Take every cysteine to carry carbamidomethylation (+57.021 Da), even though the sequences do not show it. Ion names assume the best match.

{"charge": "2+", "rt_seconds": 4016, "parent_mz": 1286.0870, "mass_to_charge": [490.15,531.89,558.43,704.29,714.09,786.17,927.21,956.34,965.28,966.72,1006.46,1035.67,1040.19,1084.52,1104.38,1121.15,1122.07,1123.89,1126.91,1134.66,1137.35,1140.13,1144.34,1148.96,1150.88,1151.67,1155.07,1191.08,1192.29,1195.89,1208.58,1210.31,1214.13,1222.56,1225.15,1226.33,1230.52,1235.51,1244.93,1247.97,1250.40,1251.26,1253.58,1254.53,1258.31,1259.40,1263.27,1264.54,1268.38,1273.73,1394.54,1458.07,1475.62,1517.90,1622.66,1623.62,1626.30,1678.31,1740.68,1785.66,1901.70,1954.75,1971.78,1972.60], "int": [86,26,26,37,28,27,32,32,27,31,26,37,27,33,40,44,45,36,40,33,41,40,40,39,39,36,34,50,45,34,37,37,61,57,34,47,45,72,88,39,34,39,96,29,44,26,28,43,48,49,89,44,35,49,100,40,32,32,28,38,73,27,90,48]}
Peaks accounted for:
| m/z | ion |
|---|---|
| 490.15 | y4 |
| 704.29 | y6 |
| 1394.54 | y11 |
| 1622.66 | y13 |
| 1785.66 | y14 |
| 1971.78 | y16 |
| 1214.13 | y20²⁺ |
| 786.17 | b8 |
| 1954.75 | y16-NH3 |
| 1623.62 | y13 iso1 |
| 1972.60 | y16 iso1 |
Rank 1: SGLLTQADYNNLCQCETLDDIK
Conf.: 0.90
Modified residues: only the fixed ones
Monoisotopic mass: 2570.1629 Da
Precursor mass error: -1.3 ppm
Intensity explained: 23%
Backbone bonds with an ion: 7 of 21
Measured neutral mass: 2570.159 Da
Residues whose order the peaks leave open: S1-G2, L3-Q6, A7-D8, L12-E16, T17-L18, D19-K22

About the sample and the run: The protease used was trypsin. The method of fragmentation was CID. Low-resolution MS/MS; allow 0.5 m/z on fragment masses.